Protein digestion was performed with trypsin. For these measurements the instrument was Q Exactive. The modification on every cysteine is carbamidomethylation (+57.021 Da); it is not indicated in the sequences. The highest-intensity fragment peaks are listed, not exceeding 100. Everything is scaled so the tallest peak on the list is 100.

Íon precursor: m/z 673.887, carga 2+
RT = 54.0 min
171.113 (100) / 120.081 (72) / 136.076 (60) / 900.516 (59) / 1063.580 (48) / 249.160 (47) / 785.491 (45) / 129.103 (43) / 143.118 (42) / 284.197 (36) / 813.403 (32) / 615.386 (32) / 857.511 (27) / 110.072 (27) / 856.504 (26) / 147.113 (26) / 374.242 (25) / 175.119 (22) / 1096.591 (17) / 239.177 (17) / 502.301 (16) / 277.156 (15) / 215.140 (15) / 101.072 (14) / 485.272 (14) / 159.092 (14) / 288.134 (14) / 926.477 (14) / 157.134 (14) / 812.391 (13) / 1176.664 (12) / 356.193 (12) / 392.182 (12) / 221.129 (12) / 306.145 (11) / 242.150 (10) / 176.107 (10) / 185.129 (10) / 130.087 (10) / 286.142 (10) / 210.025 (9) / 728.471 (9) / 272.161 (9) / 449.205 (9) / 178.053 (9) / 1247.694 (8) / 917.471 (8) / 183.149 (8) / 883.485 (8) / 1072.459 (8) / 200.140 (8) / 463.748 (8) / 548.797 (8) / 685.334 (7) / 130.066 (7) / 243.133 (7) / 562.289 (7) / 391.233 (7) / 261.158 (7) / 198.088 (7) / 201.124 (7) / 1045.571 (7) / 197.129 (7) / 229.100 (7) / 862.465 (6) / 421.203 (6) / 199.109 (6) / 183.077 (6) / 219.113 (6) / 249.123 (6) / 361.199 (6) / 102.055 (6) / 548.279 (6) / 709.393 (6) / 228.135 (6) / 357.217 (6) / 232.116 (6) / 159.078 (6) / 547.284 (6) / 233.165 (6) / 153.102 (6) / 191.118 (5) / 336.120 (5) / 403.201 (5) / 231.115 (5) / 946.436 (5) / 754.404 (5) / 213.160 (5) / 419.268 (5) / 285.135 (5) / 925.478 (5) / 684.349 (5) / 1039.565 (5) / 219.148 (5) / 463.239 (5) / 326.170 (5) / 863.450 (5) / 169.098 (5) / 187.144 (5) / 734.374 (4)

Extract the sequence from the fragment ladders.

A neutral mass of 1345.759 Da follows from the precursor at m/z 673.887 with charge 2+.

With water plus a proton (19.018) as the starting point, the y ladder from the C-terminus reads:
y1 147.113: +128.095 = K
y3 374.242: +227.129 = possibly A + R, or L/I + N, or Q + V (order not shown)
y4 502.301: +128.059 = Q
y5 615.386: +113.085 = L/I
y6 728.471: +113.085 = L/I
y7 785.491: +57.020 = G
y8 900.516: +115.025 = D
y9 1063.580: +163.064 = Y
y10 1176.664: +113.084 = L/I
y11 1247.694: +71.030 = A
Between the last y ion and the whole peptide (MH+): 99.07 = V

b-ion series, N-terminus onward, starting at 1.007 (a proton):
b2 171.113: +170.106 = possibly A + V, or G + L/I (order not shown)
b3 284.197: +113.084 = L/I
b5 562.289: +278.092 = possibly D + Y, or F + M, or M + M(+15.99) (order not shown)

Combined: VALYDGLLQ[gap 227.129]K. These steps give only the mass of each gap. Each L may be isoleucine.

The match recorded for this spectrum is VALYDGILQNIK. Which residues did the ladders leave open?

NI accounts for the 227.129 gap (calc. 227.127).
The peptide's calculated mass is 1345.761 Da.

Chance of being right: 99%
Peak identities: 147.113 = y1, 374.242 = y3, 502.301 = y4, 615.386 = y5, 728.471 = y6, 785.491 = y7, 900.516 = y8, 1063.580 = y9, 1176.664 = y10, 1247.694 = y11, 171.113 = b2, 284.197 = b3, 562.289 = b5, 129.103 = y1-H2O, 130.087 = y1-NH3, 357.217 = y3-NH3, 485.272 = y4-NH3, 883.485 = y8-NH3, 1045.571 = y9-H2O, 153.102 = b2-H2O, 143.118 = a2, 157.134 = internal AL-CO, 185.129 = internal AL, 200.140 = internal NI-CO, 228.135 = internal NI, 242.150 = internal LQ, 249.160 = internal LY-CO, 277.156 = internal LY, 286.142 = internal DGI, 336.120 = internal YDG, 356.193 = internal LQN, 392.182 = internal LYD, 449.205 = internal LYDG, 101.072 = imm. Q, 136.076 = imm. Y